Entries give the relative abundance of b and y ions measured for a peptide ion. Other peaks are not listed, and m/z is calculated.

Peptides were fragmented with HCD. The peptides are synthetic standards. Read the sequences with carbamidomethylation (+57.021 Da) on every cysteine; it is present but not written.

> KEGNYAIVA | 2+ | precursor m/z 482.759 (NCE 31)
x=189.123 y=45 "y2", x=258.145 y=2 "b2", x=296.640 y=2 "b5++", x=332.158 y=10 "b6++", x=429.209 y=6 "b4"
x=592.273 y=36 "b5", x=663.310 y=81 "b6", x=776.394 y=100 "b7", x=875.462 y=5 "b8"

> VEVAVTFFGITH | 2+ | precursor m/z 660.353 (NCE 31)
x=156.077 y=15 "y1", x=229.118 y=100 "b2", x=257.124 y=36 "y2", x=328.187 y=36 "b3", x=370.208 y=5 "y3"
x=399.224 y=30 "b4", x=427.230 y=20 "y4", x=498.292 y=2 "b5", x=574.298 y=22 "y5", x=721.367 y=21 "y6"
x=822.414 y=48 "y7", x=921.483 y=22 "y8", x=992.520 y=30 "y9", x=1091.588 y=17 "y10"

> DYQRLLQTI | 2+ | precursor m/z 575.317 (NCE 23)
x=132.102 y=17 "y1", x=233.150 y=76 "y2", x=279.098 y=8 "b2", x=338.674 y=2 "b5++", x=361.208 y=20 "y3"
x=395.216 y=6 "b6++", x=407.156 y=3 "b3", x=436.272 y=2 "y7++", x=459.246 y=24 "b7++", x=474.292 y=3 "y4"
x=509.769 y=43 "b8++", x=517.803 y=1 "y8++", x=563.257 y=10 "b4", x=587.376 y=2 "y5", x=676.341 y=22 "b5"
x=743.477 y=8 "y6", x=789.425 y=78 "b6", x=871.536 y=14 "y7", x=917.484 y=100 "b7", x=1018.532 y=24 "b8"

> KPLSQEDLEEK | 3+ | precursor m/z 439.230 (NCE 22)
x=147.113 y=10 "y1", x=213.639 y=1 "b4++", x=226.155 y=27 "b2", x=259.645 y=15 "y4++", x=276.155 y=27 "y2"
x=277.668 y=8 "b5++", x=317.158 y=10 "y5++", x=339.239 y=50 "b3", x=342.190 y=17 "b6++", x=381.679 y=3 "y6++"
x=399.703 y=26 "b7++", x=405.198 y=50 "y3", x=426.271 y=29 "b4", x=445.709 y=3 "y7++", x=456.245 y=2 "b8++"
x=489.225 y=5 "y8++", x=518.282 y=63 "y4", x=520.767 y=1 "b9++", x=545.767 y=1 "y9++", x=554.330 y=53 "b5"
x=585.288 y=2 "b10++", x=594.293 y=3 "y10++", x=633.309 y=100 "y5", x=683.372 y=11 "b6", x=762.352 y=46 "y6"
x=798.399 y=17 "b7", x=911.483 y=1 "b8"

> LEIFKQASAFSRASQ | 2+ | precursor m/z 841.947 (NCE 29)
x=147.076 y=17 "y1", x=234.108 y=6 "y2", x=243.134 y=72 "b2", x=356.218 y=53 "b3", x=461.247 y=6 "y4"
x=503.286 y=14 "b4", x=548.279 y=11 "y5", x=590.807 y=36 "y11++", x=631.381 y=6 "b5", x=664.341 y=42 "y12++"
x=689.878 y=6 "b12++", x=695.347 y=22 "y6", x=720.883 y=42 "y13++", x=725.396 y=6 "b13++", x=759.440 y=25 "b6"
x=766.384 y=31 "y7", x=768.912 y=17 "b14++", x=785.405 y=8 "y14++", x=830.477 y=14 "b7", x=853.416 y=56 "y8"
x=917.509 y=6 "b8", x=924.453 y=78 "y9", x=988.546 y=3 "b9", x=1052.512 y=100 "y10", x=1180.607 y=44 "y11"
x=1327.675 y=28 "y12", x=1440.759 y=8 "y13"

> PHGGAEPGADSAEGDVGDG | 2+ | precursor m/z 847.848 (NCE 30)
x=191.066 y=31 "y2", x=235.119 y=16 "b2", x=248.088 y=48 "y3", x=347.156 y=24 "y4", x=420.199 y=11 "b5"
x=462.183 y=9 "y5", x=488.710 y=14 "b11++", x=524.228 y=12 "b12++", x=549.242 y=88 "b6", x=588.749 y=18 "b13++"
x=617.260 y=14 "b14++", x=674.774 y=100 "b15++", x=724.308 y=19 "b16++", x=752.819 y=12 "b17++", x=774.353 y=22 "b9"
x=889.380 y=21 "b10", x=976.412 y=13 "b11", x=1047.449 y=30 "b12", x=1146.455 y=27 "y13", x=1176.492 y=26 "b13"
x=1348.540 y=30 "b15", x=1447.608 y=10 "b16"

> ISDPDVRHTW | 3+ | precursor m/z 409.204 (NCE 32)
x=201.123 y=28 "b2", x=205.097 y=34 "y1", x=300.156 y=1 "y4++", x=306.145 y=27 "y2", x=349.690 y=27 "y5++"
x=407.204 y=5 "y6++", x=443.204 y=6 "y3", x=455.730 y=100 "y7++", x=513.244 y=4 "y8++", x=556.760 y=7 "y9++"
x=599.305 y=19 "y4", x=698.373 y=62 "y5", x=783.400 y=2 "b7", x=813.400 y=39 "y6", x=910.453 y=45 "y7"

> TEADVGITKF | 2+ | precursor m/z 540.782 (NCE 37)
x=166.086 y=7 "y1", x=231.098 y=100 "b2", x=294.181 y=39 "y2", x=302.135 y=10 "b3", x=395.229 y=42 "y3"
x=417.162 y=15 "b4", x=508.313 y=6 "y4", x=565.334 y=30 "y5", x=573.251 y=3 "b6", x=664.403 y=20 "y6"
x=779.430 y=12 "y7", x=850.467 y=31 "y8", x=979.509 y=4 "y9"

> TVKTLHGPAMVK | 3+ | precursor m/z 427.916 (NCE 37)
x=147.113 y=100 "y1", x=201.123 y=37 "b2", x=246.181 y=44 "y2", x=273.159 y=9 "y5++", x=329.218 y=5 "b3"
x=340.708 y=6 "b6++", x=369.219 y=17 "b7++", x=370.200 y=35 "y7++", x=377.222 y=24 "y3", x=417.745 y=8 "b8++"
x=426.742 y=3 "y8++", x=430.266 y=17 "b4", x=448.259 y=19 "y4", x=453.264 y=15 "b9++", x=477.265 y=6 "y9++"
x=541.313 y=11 "y10++", x=543.350 y=4 "b5", x=545.312 y=28 "y5", x=602.333 y=72 "y6", x=680.409 y=5 "b6"
x=737.430 y=8 "b7", x=739.392 y=31 "y7", x=852.476 y=7 "y8", x=905.520 y=4 "b9", x=953.524 y=10 "y9"
x=1036.561 y=2 "b10"

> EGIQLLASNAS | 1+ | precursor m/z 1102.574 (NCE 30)
x=187.071 y=26 "b2", x=300.155 y=94 "b3", x=428.214 y=64 "b4", x=541.298 y=100 "b5", x=654.382 y=52 "b6"
x=725.419 y=38 "b7", x=812.451 y=21 "b8"

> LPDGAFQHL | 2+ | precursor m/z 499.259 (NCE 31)
x=132.102 y=2 "y1", x=211.144 y=7 "b2", x=269.161 y=35 "y2", x=326.171 y=3 "b3", x=383.193 y=2 "b4"
x=397.219 y=6 "y3", x=433.711 y=11 "b8++", x=442.717 y=100 "y8++", x=544.288 y=12 "y4", x=615.325 y=4 "y5"
x=672.346 y=30 "y6", x=729.357 y=4 "b7", x=787.373 y=52 "y7", x=866.416 y=3 "b8", x=884.426 y=24 "y8"

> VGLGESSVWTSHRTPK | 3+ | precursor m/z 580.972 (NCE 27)
x=147.113 y=10 "y1", x=157.097 y=13 "b2", x=244.166 y=3 "y2", x=270.181 y=4 "b3", x=501.314 y=2 "y4"
x=506.770 y=1 "y8++", x=599.820 y=5 "y10++", x=643.336 y=19 "y11++", x=698.852 y=2 "b13++", x=707.857 y=18 "y12++"
x=725.405 y=2 "y6", x=736.368 y=100 "y13++", x=792.910 y=33 "y14++", x=821.421 y=91 "y15++", x=826.453 y=4 "y7"
x=1012.532 y=3 "y8"

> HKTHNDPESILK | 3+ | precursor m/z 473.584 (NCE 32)
x=147.113 y=49 "y1", x=252.638 y=29 "b4++", x=260.197 y=26 "y2", x=266.161 y=10 "b2", x=309.659 y=19 "b5++"
x=343.708 y=20 "y6++", x=367.172 y=100 "b6++", x=373.281 y=5 "y3", x=415.699 y=5 "b7++", x=460.313 y=16 "y4"
x=480.220 y=20 "b8++", x=504.268 y=6 "b4", x=523.736 y=62 "b9++", x=526.772 y=5 "y9++", x=577.296 y=4 "y10++"
x=580.278 y=22 "b10++", x=589.356 y=8 "y5", x=618.311 y=4 "b5", x=636.820 y=3 "b11++", x=641.344 y=6 "y11++"
x=686.408 y=62 "y6", x=733.338 y=18 "b6", x=801.435 y=8 "y7", x=915.478 y=6 "y8", x=1046.465 y=4 "b9"
x=1159.549 y=2 "b10"

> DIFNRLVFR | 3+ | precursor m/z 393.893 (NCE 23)
x=229.118 y=4 "b2", x=322.187 y=2 "y2", x=402.746 y=6 "y6++", x=421.256 y=1 "y3", x=476.280 y=100 "y7++"